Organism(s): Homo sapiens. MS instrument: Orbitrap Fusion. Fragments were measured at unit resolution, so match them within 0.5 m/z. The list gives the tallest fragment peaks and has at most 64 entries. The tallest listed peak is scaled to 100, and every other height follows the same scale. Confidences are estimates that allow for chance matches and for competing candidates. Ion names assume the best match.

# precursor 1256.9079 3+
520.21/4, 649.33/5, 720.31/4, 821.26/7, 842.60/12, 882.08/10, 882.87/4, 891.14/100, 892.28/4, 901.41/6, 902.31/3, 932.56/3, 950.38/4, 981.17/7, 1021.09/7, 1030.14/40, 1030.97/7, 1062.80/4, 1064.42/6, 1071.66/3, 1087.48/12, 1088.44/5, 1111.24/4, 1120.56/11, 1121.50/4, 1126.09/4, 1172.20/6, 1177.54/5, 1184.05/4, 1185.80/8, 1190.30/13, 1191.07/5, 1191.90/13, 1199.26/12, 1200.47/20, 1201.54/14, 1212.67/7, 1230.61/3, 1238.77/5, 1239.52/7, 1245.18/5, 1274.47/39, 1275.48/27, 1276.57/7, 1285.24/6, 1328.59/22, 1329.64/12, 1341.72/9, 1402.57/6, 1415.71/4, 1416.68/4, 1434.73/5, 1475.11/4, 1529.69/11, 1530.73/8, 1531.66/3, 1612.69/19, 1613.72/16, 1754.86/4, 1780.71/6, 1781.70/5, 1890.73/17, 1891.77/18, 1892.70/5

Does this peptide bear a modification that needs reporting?
Yes. To report: a TMT 6/10/11-plex tag on the N-terminus, phosphorylation on T14 and phosphorylation on T16.

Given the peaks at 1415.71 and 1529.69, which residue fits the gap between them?
The difference is 113.98, which corresponds to asparagine (N), residue mass 114.04.

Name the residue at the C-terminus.
Arginine, written R.

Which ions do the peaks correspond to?
- 520.21: y(4)
- 649.33: y(5) +E
- 720.31: y(6) +A
- 821.26: y(7) +T
- 950.38: y(8) +E
- 1064.42: y(9) +N
- 1274.47: y(11) +PL
- 1402.57: y(12) +Q
- 842.60: y(15)^2 +PPS
- 1780.71: y(16) +P
- 891.14: y(16)^2
- 1030.14: y(18)^2 +PT[+79.9663]
- 1120.56: y(19)^2 +T[+79.9663]
- 1341.72: y(23)^2
- 1434.73: y(25)^2 +SV
- 901.41: b(7)
- 1087.48: b(9) +SV
- 1200.47: b(10) +I
- 1328.59: b(11) +Q
- 1415.71: b(12) +S
- 1529.69: b(13) +N
- 1184.05: b(20)^2
- 882.08: y(16)-H2O^2
- 932.56: y(17)-H3PO4^2
- 1612.69: b(14)-H3PO4
- 1890.73: b(16)-H3PO4
- 1199.26: b(21)-H3PO4^2
- 902.31: b(7) isotope
- 1088.44: b(9) isotope
- 1201.54: b(10) isotope
- 1275.48: y(11) isotope
- 1329.64: b(11) isotope
- 1416.68: b(12) isotope
- 1530.73: b(13) isotope
- 1613.72: b(14)-H3PO4 isotope
- 1781.70: y(16) isotope
- 1891.77: b(16)-H3PO4 isotope

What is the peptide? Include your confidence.
[+229.1629]-APVSSTESVIQSNT[+79.9663]PT[+79.9663]PPPSQPLNETAEEESR [good]; or [+229.1629]-APVSSTESVIQS[+79.9663]NTPT[+79.9663]PPPSQPLNETAEEESR [speculative]
The fragments leave the site open.

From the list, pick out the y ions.
y4, y5, y6, y7, y8, y9, y11, y12, y15, y16, y18, y19, y23 and y25.